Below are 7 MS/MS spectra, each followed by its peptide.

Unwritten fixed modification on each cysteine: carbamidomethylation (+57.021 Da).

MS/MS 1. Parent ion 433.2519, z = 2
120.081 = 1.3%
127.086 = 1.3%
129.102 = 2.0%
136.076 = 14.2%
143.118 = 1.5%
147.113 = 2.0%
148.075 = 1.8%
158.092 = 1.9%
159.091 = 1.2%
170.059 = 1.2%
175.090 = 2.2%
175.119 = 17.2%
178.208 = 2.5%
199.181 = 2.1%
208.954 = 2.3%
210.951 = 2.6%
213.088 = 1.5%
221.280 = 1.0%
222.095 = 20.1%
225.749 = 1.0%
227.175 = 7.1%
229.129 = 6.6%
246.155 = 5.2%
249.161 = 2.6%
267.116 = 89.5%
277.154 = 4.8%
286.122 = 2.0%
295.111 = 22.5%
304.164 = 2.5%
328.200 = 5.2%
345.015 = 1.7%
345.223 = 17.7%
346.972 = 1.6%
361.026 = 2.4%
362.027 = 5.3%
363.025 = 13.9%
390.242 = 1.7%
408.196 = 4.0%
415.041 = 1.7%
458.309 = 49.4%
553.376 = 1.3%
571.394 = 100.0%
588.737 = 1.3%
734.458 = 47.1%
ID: MYLLVAR - confident, 99%
Molecular formula: C40H68N10O9S
Mass error: +0.1 ppm
Intensity explained: 83%
Taxon: Trichoplusia ni
Precursor neutral mass: 864.489 Da
Fragment matches: 136.08 = immonium Y; 158.09 = y1-17; 175.12 = y1; 199.18 = LL-28 internal; 227.18 = LL internal; 229.13 = y2-17; 246.16 = y2; 249.16 = YL-28 internal; 267.12 = a2; 277.15 = YL internal; 295.11 = b2; 328.20 = y3-17; 345.22 = y3; 390.24 = YLL internal; 408.20 = b3; 458.31 = y4; 571.39 = y5; 734.46 = y6

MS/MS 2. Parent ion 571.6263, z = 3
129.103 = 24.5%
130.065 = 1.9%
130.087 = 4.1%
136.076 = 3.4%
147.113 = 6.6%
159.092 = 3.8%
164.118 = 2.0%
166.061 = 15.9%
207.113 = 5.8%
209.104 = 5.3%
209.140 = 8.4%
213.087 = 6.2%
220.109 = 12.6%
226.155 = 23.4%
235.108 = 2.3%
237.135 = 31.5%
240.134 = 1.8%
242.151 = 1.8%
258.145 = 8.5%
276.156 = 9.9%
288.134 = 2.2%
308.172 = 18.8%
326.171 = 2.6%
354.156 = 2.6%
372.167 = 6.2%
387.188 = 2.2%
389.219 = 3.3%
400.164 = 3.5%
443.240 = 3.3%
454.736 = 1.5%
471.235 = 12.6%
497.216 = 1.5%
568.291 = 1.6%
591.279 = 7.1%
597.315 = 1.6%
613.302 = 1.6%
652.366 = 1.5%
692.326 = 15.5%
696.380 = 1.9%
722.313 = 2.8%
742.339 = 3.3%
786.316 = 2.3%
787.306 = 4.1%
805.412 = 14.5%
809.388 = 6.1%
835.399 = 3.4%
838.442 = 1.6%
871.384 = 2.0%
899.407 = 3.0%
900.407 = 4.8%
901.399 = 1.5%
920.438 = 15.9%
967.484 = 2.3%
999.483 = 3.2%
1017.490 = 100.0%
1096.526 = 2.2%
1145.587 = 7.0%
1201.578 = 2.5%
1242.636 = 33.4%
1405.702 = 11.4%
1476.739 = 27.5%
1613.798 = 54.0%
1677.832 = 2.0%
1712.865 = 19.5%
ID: VHAYPKPDITWEEK - confident, 99%
Molecular formula: C80H117N19O23
Mass error: +0.1 ppm
Intensity explained: 86%
Taxon: Trichoplusia ni
Precursor neutral mass: 1711.857 Da
Fragment matches: 129.10 = y1-18; 130.09 = y1-17; 136.08 = immonium Y; 147.11 = y1; 159.09 = immonium W; 207.11 = AY-28 internal; 209.10 = HA internal; 209.14 = a2; 213.09 = PD internal; 226.16 = PK internal; 235.11 = AY internal; 237.14 = b2; 258.15 = y2-18; 276.16 = y2; 288.13 = TW internal; 308.17 = b3; 326.17 = PDI internal; 372.17 = HAY internal; 387.19 = y3-18; 389.22 = YPK internal; 443.24 = a4; 454.74 = b8^2+; 471.24 = b4; 568.29 = b5; 591.28 = y4; 613.30 = PDITW internal; 652.37 = PKPDIT internal; 692.33 = y5; 696.38 = b6; 742.34 = PDITWE internal; 805.41 = y6; 920.44 = y7; 999.48 = y8-18; 1017.49 = y8; 1145.59 = y9; 1242.64 = y10; 1405.70 = y11; 1476.74 = y12; 1613.80 = y13; 1712.87 = parent

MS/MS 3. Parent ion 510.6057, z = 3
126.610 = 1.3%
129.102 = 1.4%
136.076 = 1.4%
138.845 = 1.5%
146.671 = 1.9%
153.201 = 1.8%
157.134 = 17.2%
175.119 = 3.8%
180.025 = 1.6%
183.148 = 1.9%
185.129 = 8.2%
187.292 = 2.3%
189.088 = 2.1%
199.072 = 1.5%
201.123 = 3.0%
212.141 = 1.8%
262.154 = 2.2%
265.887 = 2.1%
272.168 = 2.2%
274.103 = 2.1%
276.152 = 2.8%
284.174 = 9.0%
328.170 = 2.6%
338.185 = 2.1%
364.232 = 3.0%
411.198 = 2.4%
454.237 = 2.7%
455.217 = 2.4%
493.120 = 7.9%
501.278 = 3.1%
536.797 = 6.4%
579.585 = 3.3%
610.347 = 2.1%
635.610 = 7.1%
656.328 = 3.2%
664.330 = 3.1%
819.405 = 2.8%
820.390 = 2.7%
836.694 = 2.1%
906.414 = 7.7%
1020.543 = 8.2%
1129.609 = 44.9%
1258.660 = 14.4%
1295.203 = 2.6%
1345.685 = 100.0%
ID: ALSEGASSLSAQRPR - fairly confident, 90%
Molecular formula: C62H108N22O23
Mass error: -0.3 ppm
Intensity explained: 62%
Taxon: Trichoplusia ni
Precursor neutral mass: 1528.795 Da
Fragment matches: 157.13 = a2; 175.12 = y1; 185.13 = b2; 201.12 = LS internal; 274.10 = SEG internal; 501.28 = y9^2+; 536.80 = y10^2+; 610.35 = y5-17; 1129.61 = y11; 1345.69 = y13

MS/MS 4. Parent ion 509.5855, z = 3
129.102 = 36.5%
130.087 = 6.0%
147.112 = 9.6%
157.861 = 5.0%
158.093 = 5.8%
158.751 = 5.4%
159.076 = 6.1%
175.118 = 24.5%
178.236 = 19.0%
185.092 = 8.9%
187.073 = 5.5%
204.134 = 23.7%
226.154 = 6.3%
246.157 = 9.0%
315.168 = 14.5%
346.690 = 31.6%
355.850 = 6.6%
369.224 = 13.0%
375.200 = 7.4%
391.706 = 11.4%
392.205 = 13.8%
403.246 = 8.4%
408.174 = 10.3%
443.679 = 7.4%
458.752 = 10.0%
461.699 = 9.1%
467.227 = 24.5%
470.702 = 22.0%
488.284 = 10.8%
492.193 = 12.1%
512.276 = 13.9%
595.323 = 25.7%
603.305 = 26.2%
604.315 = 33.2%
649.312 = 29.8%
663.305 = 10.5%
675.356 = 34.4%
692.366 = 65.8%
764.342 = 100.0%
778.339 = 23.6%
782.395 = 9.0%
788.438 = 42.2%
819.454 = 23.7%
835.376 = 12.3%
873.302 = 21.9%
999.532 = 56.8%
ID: RFVMDDAPKYER - confident, 99%
Molecular formula: C67H103N19O20S
Mass error: -0.1 ppm
Intensity explained: 40%
Taxon: Trichoplusia ni
Precursor neutral mass: 1525.735 Da
Fragment matches: 158.09 = y1-17; 175.12 = y1; 346.69 = y5^2+; 403.25 = b3; 467.23 = y3; 595.32 = y4; 649.31 = b5; 675.36 = y5-17; 692.37 = y5; 764.34 = b6; 835.38 = b7

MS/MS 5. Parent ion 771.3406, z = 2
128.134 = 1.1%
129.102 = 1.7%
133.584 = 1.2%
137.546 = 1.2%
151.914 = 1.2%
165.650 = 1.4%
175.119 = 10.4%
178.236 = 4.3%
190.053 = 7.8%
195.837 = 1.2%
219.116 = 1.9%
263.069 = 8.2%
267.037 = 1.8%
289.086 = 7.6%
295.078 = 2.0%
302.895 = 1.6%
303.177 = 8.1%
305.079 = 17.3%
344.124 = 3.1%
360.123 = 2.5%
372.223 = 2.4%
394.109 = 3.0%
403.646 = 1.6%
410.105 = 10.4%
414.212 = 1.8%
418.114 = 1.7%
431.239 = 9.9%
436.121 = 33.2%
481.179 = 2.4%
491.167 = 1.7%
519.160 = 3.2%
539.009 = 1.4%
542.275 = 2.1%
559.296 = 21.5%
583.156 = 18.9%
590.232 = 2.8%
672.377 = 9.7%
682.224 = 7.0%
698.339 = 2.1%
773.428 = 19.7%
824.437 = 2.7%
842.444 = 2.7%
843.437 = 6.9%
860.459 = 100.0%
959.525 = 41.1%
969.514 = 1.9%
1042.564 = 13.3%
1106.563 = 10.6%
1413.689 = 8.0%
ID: (+42.01)-M(+15.99)DMM(+15.99)VSTLQQQR - fairly confident, 90% / (+42.01)-MDM(+15.99)M(+15.99)VSTLQQQR - doubtful, 10%
Molecular formula: C60H104N18O23S3
Mass error: -1.1 ppm
Intensity explained: 81%
Precursor neutral mass: 1540.667 Da
Fragment matches under the best match: 175.12 = y1; 190.05 = b1; 303.18 = y2; 305.08 = b2; 394.11 = DMM(+15.99) internal; 414.21 = y3-17; 418.11 = b3-18; 431.24 = y3; 436.12 = b3; 519.16 = b4-64; 559.30 = y4; 583.16 = b4; 672.38 = y5; 682.22 = b5; 773.43 = y6; 842.44 = y7-18; 843.44 = y7-17; 860.46 = y7; 959.53 = y8; 1042.56 = y9-64; 1106.56 = y9

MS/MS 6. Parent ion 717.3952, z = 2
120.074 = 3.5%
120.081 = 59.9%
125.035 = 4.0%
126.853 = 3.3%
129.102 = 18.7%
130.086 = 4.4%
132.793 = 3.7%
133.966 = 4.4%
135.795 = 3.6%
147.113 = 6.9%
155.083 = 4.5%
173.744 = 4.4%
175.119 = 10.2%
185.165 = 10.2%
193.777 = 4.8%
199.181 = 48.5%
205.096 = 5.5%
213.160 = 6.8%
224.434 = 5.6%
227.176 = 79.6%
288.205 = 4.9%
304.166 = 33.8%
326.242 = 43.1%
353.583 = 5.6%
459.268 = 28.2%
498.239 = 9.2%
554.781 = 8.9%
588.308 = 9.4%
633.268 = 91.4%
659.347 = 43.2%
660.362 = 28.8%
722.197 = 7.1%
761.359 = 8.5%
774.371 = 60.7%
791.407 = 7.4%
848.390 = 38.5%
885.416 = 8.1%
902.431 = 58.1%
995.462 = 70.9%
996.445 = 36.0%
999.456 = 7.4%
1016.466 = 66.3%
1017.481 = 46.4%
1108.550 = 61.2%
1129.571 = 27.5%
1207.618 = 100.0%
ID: LIVIFSKPNCDK - confident, 99%
Molecular formula: C65H108N16O18S
Mass error: +0.7 ppm
Intensity explained: 55%
Taxon: Trichoplusia ni
Precursor neutral mass: 1432.776 Da
Fragment matches: 120.08 = immonium F; 129.10 = y1-18; 130.09 = y1-17; 147.11 = y1; 185.17 = IV-28 internal; 199.18 = a2; 213.16 = IV internal; 227.18 = b2; 326.24 = b3; 498.24 = y8^2+; 554.78 = y9^2+; 633.27 = y5; 761.36 = y6; 848.39 = y7; 995.46 = y8; 1108.55 = y9; 1207.62 = y10

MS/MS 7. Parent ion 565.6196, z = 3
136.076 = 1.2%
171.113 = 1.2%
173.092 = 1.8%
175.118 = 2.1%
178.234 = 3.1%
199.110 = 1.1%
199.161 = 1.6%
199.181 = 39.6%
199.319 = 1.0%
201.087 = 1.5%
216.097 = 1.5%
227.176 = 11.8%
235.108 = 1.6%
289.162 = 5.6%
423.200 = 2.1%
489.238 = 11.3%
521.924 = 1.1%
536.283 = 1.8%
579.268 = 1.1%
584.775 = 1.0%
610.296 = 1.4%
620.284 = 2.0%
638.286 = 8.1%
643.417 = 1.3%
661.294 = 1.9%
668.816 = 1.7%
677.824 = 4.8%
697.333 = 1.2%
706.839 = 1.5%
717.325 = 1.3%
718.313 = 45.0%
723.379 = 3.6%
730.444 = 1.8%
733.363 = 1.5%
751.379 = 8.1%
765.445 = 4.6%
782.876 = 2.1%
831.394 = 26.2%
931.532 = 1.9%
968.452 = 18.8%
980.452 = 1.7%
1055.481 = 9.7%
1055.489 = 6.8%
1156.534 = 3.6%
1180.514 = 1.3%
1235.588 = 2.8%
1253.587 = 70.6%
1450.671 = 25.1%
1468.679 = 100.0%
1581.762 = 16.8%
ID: LLGGTPTSHIGGDAENR - confident, 99%
Molecular formula: C70H115N23O26
Mass error: -0.8 ppm
Intensity explained: 87%
Taxon: Trichoplusia ni
Precursor neutral mass: 1693.837 Da
Fragment matches: 171.11 = LG internal; 173.09 = AE-28 internal; 175.12 = y1; 199.11 = TP internal; 199.18 = a2; 201.09 = AE internal; 216.10 = GGT internal; 227.18 = b2; 289.16 = y2; 423.20 = PTSH internal; 489.24 = y4; 536.28 = PTSHI internal; 661.29 = y6; 668.82 = y13-18^2+; 677.82 = y13^2+; 697.33 = y14-18^2+; 718.31 = y7; 782.88 = y16-17^2+; 831.39 = y8; 968.45 = y9; 1055.49 = y10; 1156.53 = y11; 1235.59 = y12-18; 1253.59 = y12; 1450.67 = y15-18; 1468.68 = y15; 1581.76 = y16

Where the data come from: Species in the dataset: Spodoptera frugiperda and Trichoplusia ni. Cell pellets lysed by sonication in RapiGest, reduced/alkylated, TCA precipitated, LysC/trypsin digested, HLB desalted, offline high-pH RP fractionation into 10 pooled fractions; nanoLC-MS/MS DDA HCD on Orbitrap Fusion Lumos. Enzyme used for proteolysis: trypsin. Fragment peaks have been charge-reduced to 1+ wherever their charge could be determined.